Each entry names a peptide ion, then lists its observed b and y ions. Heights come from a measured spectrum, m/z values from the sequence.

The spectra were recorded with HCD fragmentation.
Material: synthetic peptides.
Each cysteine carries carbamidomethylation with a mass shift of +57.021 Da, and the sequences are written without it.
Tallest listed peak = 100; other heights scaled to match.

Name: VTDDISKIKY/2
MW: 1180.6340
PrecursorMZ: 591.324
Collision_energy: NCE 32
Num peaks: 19
182.081 43 y1
201.123 82 b2
310.176 56 y2
316.150 12 b3
423.260 10 y3
431.177 56 b4
433.753 8 y7^2+
491.266 19 y8^2+
541.790 53 y9^2+
544.261 11 b5
551.355 15 y4
631.293 6 b6
638.387 61 y5
751.471 37 y6
759.388 10 b7
866.498 34 y7
872.472 22 b8
981.525 100 y8
1082.573 63 y9

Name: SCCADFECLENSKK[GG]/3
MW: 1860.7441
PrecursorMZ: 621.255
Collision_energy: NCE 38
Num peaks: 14
131.081 26 y1^2+
248.070 77 b2
261.156 87 y1
389.251 70 y2
408.101 29 b3
476.283 100 y3
479.138 19 b4
590.326 73 y4
594.165 89 b5
719.368 79 y5
741.233 35 b6
832.452 36 y6
870.276 15 b7
992.483 30 y7

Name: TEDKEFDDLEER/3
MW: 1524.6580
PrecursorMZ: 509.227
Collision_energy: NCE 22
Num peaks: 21
175.119 4 y1
231.098 28 b2
273.648 7 y4^2+
304.162 11 y2
331.161 4 y5^2+
375.669 2 b6^2+
433.204 46 y3
490.696 18 b8^2+
546.288 14 y4
547.238 4 b9^2+
590.778 5 y9^2+
603.262 4 b5
611.759 2 b10^2+
648.291 100 y10^2+
661.315 18 y5
712.812 23 y11^2+
776.342 9 y6
865.357 5 b7
923.411 2 y7
980.384 16 b8
1052.453 2 y8

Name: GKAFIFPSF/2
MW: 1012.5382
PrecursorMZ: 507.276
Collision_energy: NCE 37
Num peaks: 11
166.086 96 y1
186.124 34 b2
253.118 60 y2
257.161 14 b3
350.171 100 y3
404.229 39 b4
497.239 21 y4
517.313 47 b5
664.382 50 b6
761.434 2 b7
848.466 3 b8

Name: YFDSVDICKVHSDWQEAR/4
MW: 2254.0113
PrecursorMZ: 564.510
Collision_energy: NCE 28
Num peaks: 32
175.119 3 y1
246.156 13 y2
311.139 12 b2
345.172 1 y5^2+
375.199 7 y3
426.166 4 b3
446.201 1 y7^2+
472.554 1 y11^3+
503.257 7 y4
510.249 8 y12^3+
513.198 1 b4
514.731 6 y8^2+
548.591 7 y13^3+
581.614 14 y14^3+
610.625 23 y15^3+
628.313 7 y10^2+
648.967 100 y16^3+
689.337 12 y5
697.990 49 y17^3+
708.328 32 y11^2+
727.293 3 b6
764.870 19 y12^2+
783.848 1 b13^2+
804.363 5 y6
822.383 55 y13^2+
871.918 14 y14^2+
876.888 1 b14^2+
891.396 13 y7
915.434 15 y15^2+
972.947 5 y16^2+
1028.454 8 y8
1127.523 3 y9

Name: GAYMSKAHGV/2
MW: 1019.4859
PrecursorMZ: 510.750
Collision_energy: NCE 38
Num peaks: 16
118.086 3 y1
129.066 17 b2
175.108 9 y2
292.129 38 b3
299.669 4 y6^2+
312.167 100 y3
365.189 20 y7^2+
383.204 30 y4
423.700 4 b8^2+
446.721 10 y8^2+
452.211 4 b9^2+
511.299 21 y5
598.331 88 y6
709.334 5 b7
729.371 65 y7
892.435 15 y8

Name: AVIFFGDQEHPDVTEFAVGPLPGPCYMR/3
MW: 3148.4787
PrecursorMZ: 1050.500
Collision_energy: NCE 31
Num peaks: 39
171.113 20 b2
175.119 4 y1
284.197 27 b3
306.159 2 y2
363.657 5 y5^2+
392.167 1 y6^2+
431.265 9 b4
440.694 53 y7^2+
469.223 3 y3
497.236 2 y8^2+
545.762 1 y9^2+
574.273 2 y10^2+
578.334 3 b5
629.253 1 y4
726.306 7 y5
783.328 12 y6
843.394 3 b15^2+
880.380 100 y7
916.928 1 b16^2+
993.464 4 y8
1090.517 66 y9
1144.542 3 b10
1147.539 80 y10
1246.607 22 y11
1286.583 3 y23^2+
1317.644 8 y12
1356.622 2 b12
1360.118 2 y24^2+
1433.652 2 y25^2+
1455.690 4 b13
1464.713 3 y13
1490.194 1 y26^2+
1556.738 2 b14
1593.755 2 y14
1685.781 4 b15
1694.803 2 y15
1832.849 3 b16
1903.886 3 b17
1908.898 1 y17